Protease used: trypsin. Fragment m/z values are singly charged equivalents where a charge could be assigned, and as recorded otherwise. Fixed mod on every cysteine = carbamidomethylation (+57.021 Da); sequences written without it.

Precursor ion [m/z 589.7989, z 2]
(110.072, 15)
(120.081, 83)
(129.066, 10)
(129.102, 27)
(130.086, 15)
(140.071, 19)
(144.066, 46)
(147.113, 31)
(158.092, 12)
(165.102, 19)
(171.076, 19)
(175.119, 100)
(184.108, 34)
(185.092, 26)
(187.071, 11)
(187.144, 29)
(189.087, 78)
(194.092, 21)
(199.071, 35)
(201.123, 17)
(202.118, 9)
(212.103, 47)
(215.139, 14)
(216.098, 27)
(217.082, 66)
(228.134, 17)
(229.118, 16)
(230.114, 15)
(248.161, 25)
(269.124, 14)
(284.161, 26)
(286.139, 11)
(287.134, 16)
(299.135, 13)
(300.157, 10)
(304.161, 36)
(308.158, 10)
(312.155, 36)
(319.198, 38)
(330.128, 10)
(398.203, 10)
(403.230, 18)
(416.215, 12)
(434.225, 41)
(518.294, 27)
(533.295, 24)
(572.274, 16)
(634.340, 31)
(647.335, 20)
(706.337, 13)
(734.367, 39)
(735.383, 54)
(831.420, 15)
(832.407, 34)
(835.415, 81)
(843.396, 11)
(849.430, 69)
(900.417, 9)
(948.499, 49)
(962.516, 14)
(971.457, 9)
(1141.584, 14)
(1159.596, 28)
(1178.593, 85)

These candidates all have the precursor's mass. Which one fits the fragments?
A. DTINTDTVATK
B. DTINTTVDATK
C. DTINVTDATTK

B, which is DTINTTVDATK.

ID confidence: near certain, 99%
Assignments:
m/z 147.113: y1
m/z 248.161: y2
m/z 319.198: y3
m/z 434.225: y4
m/z 533.295: y5
m/z 634.340: y6
m/z 735.383: y7
m/z 849.430: y8
m/z 962.516: y9
m/z 217.082: b2
m/z 129.102: y1-18
m/z 130.086: y1-17
m/z 416.215: y4-18
m/z 831.420: y8-18
m/z 832.407: y8-17
m/z 199.071: b2-18
m/z 312.155: b3-18
m/z 189.087: a2
m/z 1178.593: parent
m/z 286.139: VDA internal